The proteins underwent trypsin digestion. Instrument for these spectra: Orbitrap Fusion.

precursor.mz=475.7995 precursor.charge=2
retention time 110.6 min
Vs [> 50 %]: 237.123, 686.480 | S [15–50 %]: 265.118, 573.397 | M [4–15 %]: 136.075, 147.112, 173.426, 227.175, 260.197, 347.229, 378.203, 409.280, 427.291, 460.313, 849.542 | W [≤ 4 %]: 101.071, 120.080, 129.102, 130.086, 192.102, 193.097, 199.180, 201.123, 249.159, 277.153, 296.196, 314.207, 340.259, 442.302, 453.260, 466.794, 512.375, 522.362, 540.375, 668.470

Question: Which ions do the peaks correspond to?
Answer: 147.112 is y_1, 260.197 is y_2, 347.229 is y_3, 460.313 is y_4, 573.397 is y_5, 686.480 is y_6, 849.542 is y_7, 265.118 is b_2, 378.203 is b_3, 129.102 is y_1-H2O, 130.086 is y_1-NH3, 442.302 is y_4-H2O, 668.470 is y_6-H2O, 237.123 is a_2, 466.794 is prec-H2O++, 199.180 is LL-CO internal, 201.123 is LS internal, 227.175 is LL internal, 249.159 is YL-CO internal, 277.153 is YL internal, 296.196 is LLS-H2O internal, 314.207 is LLS internal, 340.259 is LLL internal, 427.291 is LLLS internal, 136.075 is imm(Y)

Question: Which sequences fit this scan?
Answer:
#1 TYLLLSLK: 99%

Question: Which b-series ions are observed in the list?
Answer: b2 and b3.

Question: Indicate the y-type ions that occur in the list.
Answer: y1, y2, y3, y4, y5, y6 and y7.